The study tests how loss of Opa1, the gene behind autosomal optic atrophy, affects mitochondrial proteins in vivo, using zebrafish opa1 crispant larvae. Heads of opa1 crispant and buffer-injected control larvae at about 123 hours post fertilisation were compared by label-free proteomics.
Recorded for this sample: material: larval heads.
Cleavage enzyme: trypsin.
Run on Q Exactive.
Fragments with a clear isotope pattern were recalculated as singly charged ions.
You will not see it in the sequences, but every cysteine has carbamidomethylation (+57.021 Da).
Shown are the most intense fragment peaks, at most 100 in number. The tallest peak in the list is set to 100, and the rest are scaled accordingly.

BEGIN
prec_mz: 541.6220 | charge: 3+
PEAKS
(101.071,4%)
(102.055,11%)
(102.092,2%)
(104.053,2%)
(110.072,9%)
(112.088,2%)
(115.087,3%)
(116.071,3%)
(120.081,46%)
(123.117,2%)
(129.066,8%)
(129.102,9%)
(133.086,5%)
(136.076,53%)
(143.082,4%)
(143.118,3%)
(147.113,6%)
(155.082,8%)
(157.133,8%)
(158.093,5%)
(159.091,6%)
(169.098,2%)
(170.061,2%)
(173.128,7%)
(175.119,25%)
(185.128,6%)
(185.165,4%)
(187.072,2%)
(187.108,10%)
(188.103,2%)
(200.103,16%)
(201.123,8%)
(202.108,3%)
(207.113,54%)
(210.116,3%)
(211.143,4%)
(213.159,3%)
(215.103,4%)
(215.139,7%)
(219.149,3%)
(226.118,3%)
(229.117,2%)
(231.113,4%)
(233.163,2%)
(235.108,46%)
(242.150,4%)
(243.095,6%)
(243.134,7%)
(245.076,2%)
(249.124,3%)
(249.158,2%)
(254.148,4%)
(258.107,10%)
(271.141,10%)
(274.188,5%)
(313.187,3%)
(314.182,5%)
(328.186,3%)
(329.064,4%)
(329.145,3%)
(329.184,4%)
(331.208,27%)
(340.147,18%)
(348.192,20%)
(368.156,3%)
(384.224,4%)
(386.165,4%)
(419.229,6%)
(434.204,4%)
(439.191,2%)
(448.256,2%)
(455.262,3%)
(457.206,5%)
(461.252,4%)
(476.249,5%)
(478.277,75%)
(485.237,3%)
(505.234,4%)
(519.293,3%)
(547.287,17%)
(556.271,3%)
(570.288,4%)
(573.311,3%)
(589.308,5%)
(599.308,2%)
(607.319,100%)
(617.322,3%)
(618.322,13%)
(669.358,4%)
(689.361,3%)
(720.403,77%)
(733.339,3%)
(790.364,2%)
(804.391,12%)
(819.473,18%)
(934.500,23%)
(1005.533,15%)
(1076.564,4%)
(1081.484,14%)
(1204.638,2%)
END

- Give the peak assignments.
  175.119: y1 +R
274.188: y2 +V
331.208: y3 +G
478.277: y4 +F
607.319: y5 +E
720.403: y6 +I
819.473: y7 +V
934.500: y8 +D
1005.533: y9 +A
1076.564: y10 +A
1204.638: y12 +GA
235.108: b2 +AY
348.192: b3 +L
419.229: b4 +A
476.249: b5 +G
547.287: b6 +A
618.322: b7 +A
689.361: b8 +A
804.391: b9 +D
158.093: y1-NH3
314.182: y3-NH3
461.252: y4-NH3
589.308: y5-H2O
207.113: a2
448.256: a5
519.293: a6
101.071: int AG-CO
115.087: int AA-CO
129.066: int AG
143.082: int AA
157.133: int LA-CO
185.128: int LA
185.165: int VI-CO
187.072: int AD
187.108: int DV-CO
200.103: int AGA
213.159: int VI
215.103: int DV
215.139: int IE-CO
242.150: int LAG
243.134: int IE
258.107: int AAD
271.141: int AGAA
313.187: int LAGA
328.186: int DVI
329.145: int AAAD
102.055: E immonium
112.088: R-NH3 immonium
120.081: F immonium
136.076: Y immonium

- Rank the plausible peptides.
  AYLAGAAADVIEFGVR
Estimated confidence: almost certain
Next best: none in contention

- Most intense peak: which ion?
  The peak at m/z 607.319 is y5: the last 5 residues (EFGVR), charge 1+.

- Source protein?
  Vitellogenin 1 (vtg1, Q1LWN2), residues 668 to 683; it is shared, with other genes numbering 2.